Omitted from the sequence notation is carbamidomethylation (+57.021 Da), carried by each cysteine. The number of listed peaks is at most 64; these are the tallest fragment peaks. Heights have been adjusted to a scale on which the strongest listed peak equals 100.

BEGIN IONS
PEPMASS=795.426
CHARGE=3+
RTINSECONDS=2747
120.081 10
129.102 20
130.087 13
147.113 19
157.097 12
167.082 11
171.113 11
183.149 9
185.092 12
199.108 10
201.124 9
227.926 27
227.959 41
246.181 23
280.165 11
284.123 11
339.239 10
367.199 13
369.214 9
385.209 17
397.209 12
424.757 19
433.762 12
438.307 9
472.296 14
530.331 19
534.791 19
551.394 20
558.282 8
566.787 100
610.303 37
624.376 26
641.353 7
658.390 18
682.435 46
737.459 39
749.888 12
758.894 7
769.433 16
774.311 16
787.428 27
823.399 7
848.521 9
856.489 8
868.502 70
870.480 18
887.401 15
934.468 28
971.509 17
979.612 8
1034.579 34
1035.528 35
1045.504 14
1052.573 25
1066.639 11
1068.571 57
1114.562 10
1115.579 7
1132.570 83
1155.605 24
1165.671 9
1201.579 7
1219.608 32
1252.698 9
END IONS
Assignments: 147.11 y1 +K | 246.18 y2 +V | 530.33 y5 +GNI | 658.39 y6 +Q | 787.43 y7 +E | 934.47 y8 +M[+15.9949] | 1035.53 y9 +T | 1132.57 y10 +P | 566.79 y10++ | 1219.61 y11 +S | 610.30 y11++ | 758.89 y14++ +PSL | 284.12 b3 +ADP | 397.21 b4 +I | 624.38 b6 +KV | 737.46 b7 +L | 868.50 b8 +M | 1052.57 b10 +PS | 1165.67 b11 +L | 1252.70 b12 +S | 129.10 y1-H2O | 130.09 y1-NH3 | 641.35 y6-NH3 | 769.43 y7-H2O | 385.21 y7-H2O++ | 1068.57 y10-CH4SO | 1114.56 y10-H2O | 534.79 y10-CH4SO++ | 558.28 y10-NH3++ | 1155.61 y11-CH4SO | 1201.58 y11-H2O | 749.89 y14-H2O++ | 1034.58 b10-H2O | 369.21 a4 | 157.10 int PS-CO | 167.08 int PS-H2O | 171.11 int PT-CO | 185.09 int PS | 199.11 int PT | 201.12 int SL | 339.24 int PIK | 438.31 int PIKV | 472.30 int KVLM | 551.39 int PIKVL | 682.44 int PIKVLM
Best match: ADPIKVLMPSLSPTM[+15.9949]EQGNIVK
Est. probability: 99%
Formula: C104H178N26O33S2
Calculated mass: 2383.2491 Da
Cleavages seen: 15 of 21
Source protein: Pyruvate dehydrogenase protein X component, mitochondrial (Pdhx, Q8BKZ9)
Peptide ends: one end was not made by the enzyme

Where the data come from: The study's record names Mus musculus and Heterocephalus glaber. Conditions of this sample: extract: in-gel tryptic digest. The peptides come from proteins digested with trypsin. Spectra from Orbitrap Exploris 480, fragmentation method HCD.